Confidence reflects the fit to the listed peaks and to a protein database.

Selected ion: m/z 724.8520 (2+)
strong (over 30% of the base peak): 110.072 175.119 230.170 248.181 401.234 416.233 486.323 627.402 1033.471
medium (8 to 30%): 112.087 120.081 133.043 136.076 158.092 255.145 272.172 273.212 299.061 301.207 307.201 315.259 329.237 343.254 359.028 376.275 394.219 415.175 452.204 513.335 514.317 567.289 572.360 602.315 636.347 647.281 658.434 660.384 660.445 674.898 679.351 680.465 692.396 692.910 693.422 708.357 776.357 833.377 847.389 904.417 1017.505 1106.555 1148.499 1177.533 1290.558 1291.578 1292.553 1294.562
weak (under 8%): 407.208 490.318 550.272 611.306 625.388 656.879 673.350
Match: (+229.16)-ADWAC(+57.02)AIC(+57.02)PR
Match confidence: 99%
Molecular formula: C59[13C]4H98N17[15N]O17S2
Calculated mass: 1447.6903 Da
Error: -0.6 ppm
Peptide ends: one end was not made by the enzyme
Order not shown by the fragments: none
Matched peaks:
m/z 112.09: imm R-NH3
m/z 133.04: imm C(cam)
m/z 158.09: y1-NH3
m/z 175.12: y1
m/z 230.17: intact tag
m/z 255.15: y2-NH3
m/z 272.17: y2
m/z 273.21: a1
m/z 301.21: b1
m/z 415.18: y3-NH3
m/z 416.23: b2
m/z 602.32: b3
m/z 673.35: b4
m/z 776.36: y6
m/z 833.38: b5
m/z 847.39: y7
m/z 904.42: b6
m/z 1017.51: b7
m/z 1033.47: y8
m/z 1148.50: y9
m/z 1177.53: b8

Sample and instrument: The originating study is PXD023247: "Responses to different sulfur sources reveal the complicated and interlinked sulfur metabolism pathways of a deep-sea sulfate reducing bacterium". This sample is of Oceanidesulfovibrio marinus origin. Conditions of this sample: run type: fraction series; strain: CS1; material: cells. The protease used was trypsin. Tandem mass spectra were obtained on Q Exactive Plus by means of HCD fragmentation.